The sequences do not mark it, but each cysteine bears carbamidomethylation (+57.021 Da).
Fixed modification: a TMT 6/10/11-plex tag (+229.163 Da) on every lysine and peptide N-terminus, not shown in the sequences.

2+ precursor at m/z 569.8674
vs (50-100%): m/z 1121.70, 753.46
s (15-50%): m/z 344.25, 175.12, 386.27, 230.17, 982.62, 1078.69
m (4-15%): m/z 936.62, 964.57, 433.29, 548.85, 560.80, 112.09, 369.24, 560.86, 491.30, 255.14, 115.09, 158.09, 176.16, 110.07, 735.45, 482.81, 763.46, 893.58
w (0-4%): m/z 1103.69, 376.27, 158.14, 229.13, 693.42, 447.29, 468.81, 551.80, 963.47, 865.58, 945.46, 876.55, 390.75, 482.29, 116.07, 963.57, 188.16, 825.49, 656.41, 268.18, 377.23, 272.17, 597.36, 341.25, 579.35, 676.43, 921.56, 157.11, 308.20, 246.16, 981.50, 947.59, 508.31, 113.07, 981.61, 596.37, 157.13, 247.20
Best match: RPPLSLAR
ID confidence: 95%
Other candidates: none
PTMs: only the fixed ones; Molecular formula: C48[13C]4H92N15[15N]O12; Monoisotopic mass: 1137.7185 Da; Error: +1.5 ppm; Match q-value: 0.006; Protein match: Large ribosomal subunit protein uL15/eL18 domain-containing protein (NEMVEDRAFT_v1g236404, A7RJH9); Species: Nematostella vectensis; Precursor neutral mass: 1137.720 Da
Peak assignments: Imm-R-NH3 at 112.09 | y1-H2O at 157.11 | y1-NH3 at 158.09 | y1 at 175.12 | y2-NH3 at 229.13 | whole tag at 230.17 | y2 at 246.16 | internal-PPL at 308.20 | y7++ at 377.23 | b1 at 386.27 | b5++ at 390.75 | b6++ at 447.29 | b7++ at 482.81 | internal-PPLSL at 508.31 | prec-H2O++ at 560.86 | internal-PPLSLA at 579.35 | y6 at 656.41 | b4-NH3 at 676.43 | y7-H2O at 735.45 | y7 at 753.46 | b5-NH3 at 763.46 | a6 at 865.58 | b6-NH3 at 876.55 | b6 at 893.58 | b7-NH3 at 947.59

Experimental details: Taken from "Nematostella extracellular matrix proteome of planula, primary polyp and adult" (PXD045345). This sample is of Nematostella vectensis origin. The sample: material: decellularized mesoglea (extracellular matrix). Digest: trypsin. Mass spectrometer: Q Exactive.